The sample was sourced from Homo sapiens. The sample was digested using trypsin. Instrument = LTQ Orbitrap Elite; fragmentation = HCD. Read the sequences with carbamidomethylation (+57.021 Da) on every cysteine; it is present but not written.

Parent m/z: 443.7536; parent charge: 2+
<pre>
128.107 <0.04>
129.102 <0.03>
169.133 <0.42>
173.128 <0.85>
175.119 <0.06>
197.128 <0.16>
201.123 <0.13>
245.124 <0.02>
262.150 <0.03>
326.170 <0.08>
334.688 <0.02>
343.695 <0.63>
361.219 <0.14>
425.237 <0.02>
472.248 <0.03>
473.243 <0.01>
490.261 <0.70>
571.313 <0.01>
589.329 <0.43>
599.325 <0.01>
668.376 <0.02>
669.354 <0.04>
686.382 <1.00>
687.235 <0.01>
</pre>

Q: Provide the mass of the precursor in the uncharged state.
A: Using (m/z − 1.00728) × 2, the mass is 885.493 Da.

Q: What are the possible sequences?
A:
1. TVPVEVSR | confident, 99%

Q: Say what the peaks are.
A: 169.133 VP-CO internal | 173.128 a2 | 175.119 y1 | 197.128 VP internal | 201.123 b2 | 245.124 y2-NH3 | 262.150 y2 | 326.170 PVE internal | 334.688 y6-H2O++ | 343.695 y6++ | 361.219 y3 | 425.237 VPVE internal | 472.248 y4-H2O | 490.261 y4 | 571.313 y5-H2O | 589.329 y5 | 668.376 y6-H2O | 669.354 y6-NH3 | 686.382 y6

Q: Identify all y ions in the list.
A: y1, y2, y3, y4, y5 and y6.

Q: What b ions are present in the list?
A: b2.